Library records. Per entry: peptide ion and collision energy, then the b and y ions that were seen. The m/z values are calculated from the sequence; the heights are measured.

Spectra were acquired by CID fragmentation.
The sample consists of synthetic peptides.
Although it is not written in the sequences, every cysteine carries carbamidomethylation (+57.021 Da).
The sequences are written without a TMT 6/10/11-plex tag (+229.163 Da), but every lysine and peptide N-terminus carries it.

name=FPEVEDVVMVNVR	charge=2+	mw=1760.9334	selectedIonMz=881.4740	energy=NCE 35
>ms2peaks
377.239, 290 = b1
388.230, 20 = y3
474.291, 20 = b2
487.299, 20 = y4
603.334, 120 = b3
618.339, 50 = y5
693.358, 30 = y12^2
702.402, 50 = b4
717.408, 50 = y6
816.476, 360 = y7
831.445, 90 = b5
931.503, 80 = y8
946.472, 320 = b6
1045.540, 80 = b7
1060.546, 100 = y9
1144.609, 90 = b8
1159.614, 170 = y10
1275.649, 70 = b9
1288.657, 40 = y11
1374.718, 50 = b10
1385.709, 999 = y12
1488.761, 20 = b11
1587.829, 40 = b12

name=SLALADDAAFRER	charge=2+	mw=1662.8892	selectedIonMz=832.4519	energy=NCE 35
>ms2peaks
317.202, 20 = b1
375.206, 10 = y6^2
430.286, 40 = b2
460.263, 20 = y3
501.323, 90 = b3
582.294, 80 = y10^2
607.331, 10 = y4
614.407, 110 = b4
674.354, 70 = y12^2
678.368, 20 = y5
680.875, 20 = b11^2
685.445, 100 = b5
745.396, 260 = b12^2
749.405, 559 = y6
800.472, 999 = b6
864.432, 400 = y7
915.498, 589 = b7
979.459, 20 = y8
986.536, 30 = b8
1050.496, 20 = y9
1057.573, 40 = b9
1163.580, 20 = y10
1204.641, 30 = b10
1360.742, 30 = b11
1489.785, 140 = b12

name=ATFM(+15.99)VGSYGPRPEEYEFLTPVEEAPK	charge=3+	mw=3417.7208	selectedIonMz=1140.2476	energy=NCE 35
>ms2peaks
376.276, 120 = y1
402.255, 60 = b2
473.328, 669 = y2
499.790, 50 = y7^2
544.366, 220 = y3
549.323, 20 = b3
550.313, 50 = y8^2
606.855, 20 = y9^2
673.408, 160 = y4
680.390, 10 = y10^2
696.359, 50 = b4
706.863, 90 = b11^2
744.911, 20 = y11^2
795.427, 110 = b5
802.451, 160 = y5
826.443, 40 = y12^2
852.449, 180 = b6
884.432, 150 = b14^2
890.964, 50 = y13^2
901.519, 40 = y6
939.481, 70 = b7
955.485, 40 = y14^2
965.964, 120 = b15^2
998.572, 999 = y7
1004.012, 20 = y15^2
1030.485, 320 = b16^2
1099.620, 330 = y8
1102.544, 100 = b8
1104.020, 549 = b17^2
1130.589, 60 = y17^2
1159.566, 150 = b9
1160.562, 270 = b18^2
1211.085, 959 = b19^2
1212.704, 70 = y9
1240.631, 90 = y19^2
1259.612, 60 = b20^2
1284.147, 60 = y20^2
1309.146, 80 = b21^2
1312.658, 190 = y21^2
1359.772, 140 = y10
1362.192, 130 = y22^2
1373.667, 180 = b22^2
1412.719, 40 = b11
1435.710, 30 = y23^2
1438.188, 480 = b23^2
1473.707, 440 = b24^2
1488.815, 50 = y11
1509.244, 80 = y24^2
1509.772, 20 = b12
1522.234, 20 = b25^2
1559.768, 150 = y25^2
1638.815, 40 = b13
1651.878, 70 = y12
1780.921, 80 = y13
1930.921, 10 = b15

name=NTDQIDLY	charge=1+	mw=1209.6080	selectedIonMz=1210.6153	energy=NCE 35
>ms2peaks
445.261, 20 = b2
560.288, 330 = b3
688.346, 220 = b4
801.430, 210 = b5
916.457, 999 = b6
1029.541, 519 = b7

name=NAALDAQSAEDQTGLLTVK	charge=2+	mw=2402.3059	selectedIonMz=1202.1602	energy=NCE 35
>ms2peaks
344.213, 40 = b1
376.276, 210 = y1
415.250, 120 = b2
475.344, 150 = y2
486.287, 190 = b3
576.392, 220 = y3
599.371, 170 = b4
689.476, 170 = y4
714.398, 999 = b5
785.435, 200 = b6
802.560, 120 = y5
859.581, 200 = y6
913.494, 340 = b7
960.629, 160 = y7
1000.526, 150 = b8
1071.563, 300 = b9
1088.688, 460 = y8
1203.715, 20 = y9
1315.633, 559 = b11
1332.757, 150 = y10
1403.794, 110 = y11
1443.691, 110 = b12
1490.826, 230 = y12
1544.739, 90 = b13
1601.760, 130 = b14
1618.885, 60 = y13
1689.922, 440 = y14
1714.844, 120 = b15
1804.949, 120 = y15
1827.929, 130 = b16
1918.033, 60 = y16
1928.976, 40 = b17
1989.070, 40 = y17

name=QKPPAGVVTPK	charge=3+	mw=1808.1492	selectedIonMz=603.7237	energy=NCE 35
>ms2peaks
188.642, 10 = y1^2
237.168, 40 = y2^2
287.692, 30 = y3^2
358.229, 400 = b1
376.276, 380 = y1
386.760, 10 = y5^2
406.773, 70 = b3^2
415.271, 10 = y6^2
455.300, 60 = b4^2
473.328, 999 = y2
490.818, 579 = b5^2
499.316, 30 = y8^2
519.329, 749 = b6^2
547.842, 280 = y9^2
568.863, 929 = b7^2
574.376, 420 = y3
618.397, 679 = b8^2
668.921, 739 = b9^2
673.445, 390 = y4
715.487, 230 = b2
717.448, 40 = b10^2
726.471, 350 = y10^2
772.513, 80 = y5
812.539, 10 = b3
829.534, 250 = y6
900.572, 30 = y7
980.629, 40 = b5
997.624, 50 = y8
1037.651, 20 = b6
1094.677, 180 = y9
1136.719, 40 = b7
1235.788, 30 = b8
1336.835, 60 = b9

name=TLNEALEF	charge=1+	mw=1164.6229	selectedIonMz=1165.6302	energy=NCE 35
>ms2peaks
331.218, 10 = b1
444.302, 50 = b2
558.345, 100 = b3
687.387, 340 = b4
758.425, 519 = b5
871.509, 609 = b6
1000.551, 999 = b7

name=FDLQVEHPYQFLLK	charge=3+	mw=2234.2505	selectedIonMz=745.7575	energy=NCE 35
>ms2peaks
301.726, 41 = y3^2
375.260, 82 = y4^2
376.276, 999 = y1
377.239, 287 = b1
439.289, 27 = y5^2
489.360, 972 = y2
492.266, 342 = b2
520.821, 27 = y6^2
549.793, 958 = b7^2
569.347, 465 = y7^2
598.319, 274 = b8^2
602.444, 698 = y3
605.350, 137 = b3
637.877, 150 = y8^2
679.851, 739 = b9^2
702.398, 370 = y9^2
733.408, 506 = b4
749.512, 315 = y4
751.932, 68 = y10^2
815.961, 110 = y11^2
817.414, 807 = b11^2
832.477, 315 = b5
872.503, 397 = y12^2
873.956, 342 = b12^2
877.571, 452 = y5
930.017, 82 = y13^2
930.498, 479 = b13^2
961.519, 985 = b6
1040.634, 671 = y6
1098.578, 835 = b7
1137.687, 903 = y7
1274.746, 41 = y8
1358.694, 14 = b9